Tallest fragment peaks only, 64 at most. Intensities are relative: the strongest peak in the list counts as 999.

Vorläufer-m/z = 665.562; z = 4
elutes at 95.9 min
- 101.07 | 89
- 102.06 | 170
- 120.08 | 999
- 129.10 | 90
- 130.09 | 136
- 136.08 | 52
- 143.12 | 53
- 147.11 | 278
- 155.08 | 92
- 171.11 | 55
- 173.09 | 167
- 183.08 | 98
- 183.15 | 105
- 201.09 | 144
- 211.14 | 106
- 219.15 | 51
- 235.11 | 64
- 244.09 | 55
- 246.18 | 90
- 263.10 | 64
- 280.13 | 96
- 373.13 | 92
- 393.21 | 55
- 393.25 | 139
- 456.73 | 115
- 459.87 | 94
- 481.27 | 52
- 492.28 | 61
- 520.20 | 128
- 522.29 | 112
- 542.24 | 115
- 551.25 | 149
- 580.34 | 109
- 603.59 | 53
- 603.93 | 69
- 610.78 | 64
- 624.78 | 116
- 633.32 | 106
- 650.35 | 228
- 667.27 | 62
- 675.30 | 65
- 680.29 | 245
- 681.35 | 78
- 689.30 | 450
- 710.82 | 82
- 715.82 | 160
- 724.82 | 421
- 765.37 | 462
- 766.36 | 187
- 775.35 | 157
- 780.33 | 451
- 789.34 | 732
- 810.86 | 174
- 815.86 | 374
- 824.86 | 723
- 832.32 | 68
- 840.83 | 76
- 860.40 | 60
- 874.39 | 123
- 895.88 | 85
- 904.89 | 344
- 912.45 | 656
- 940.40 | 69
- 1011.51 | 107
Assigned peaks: y1 +K = 147.11 | y2 +V = 246.18 | y3 +F = 393.25 | y4 +E = 522.29 | y5 +Q = 650.35 | y6 +D = 765.37 | y7 +F = 912.45 | y7++ = 456.73 | y8 +V = 1011.51 | y15++ = 904.89 | y16++ +A = 940.40 | b2 +EA = 201.09 | b7 = 681.35 | y1-H2O = 129.10 | y1-NH3 = 130.09 | y5-NH3 = 633.32 | y15-H2O++ = 895.88 | b2-H2O = 183.08 | b3-H2O = 280.13 | b4-H2O = 393.21 | b5-H2O = 492.28 | a1 = 102.06 | a2 = 173.09 | int(VA-CO) = 143.12 | int(VA) = 171.11 | int(PL-CO) = 183.15 | int(PL) = 211.14 | int(FD-CO) = 235.11 | int(DQ) = 244.09 | int(FD) = 263.10 | int(DQE) = 373.13 | int(PLVGN) = 481.27 | int(FDQE) = 520.20 | int(PLVGNV) = 580.34 | immonium Q = 101.07 | immonium F = 120.08
Suggested sequence: EAPLVGNVAPDFEAEAVFDQEFVK, carrying a calcium ion in place of two protons (+37.947 Da) at an undetermined site
Confidence: probable
Observed mass: 2658.219 Da

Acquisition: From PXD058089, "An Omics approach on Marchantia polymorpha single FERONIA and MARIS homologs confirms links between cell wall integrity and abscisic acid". The sample material stems from Marchantia polymorpha. Recorded for this sample: run type: fraction series; material: thallus with rhizoids; pooled conditions: Tak-1, Tak-2, Mpfer-1, Mpmri-1; extract: strong cation exchange fractionation; fraction: SCX fraction 5. Enzyme: trypsin. Instrument: Q Exactive Plus; fragmentation: HCD.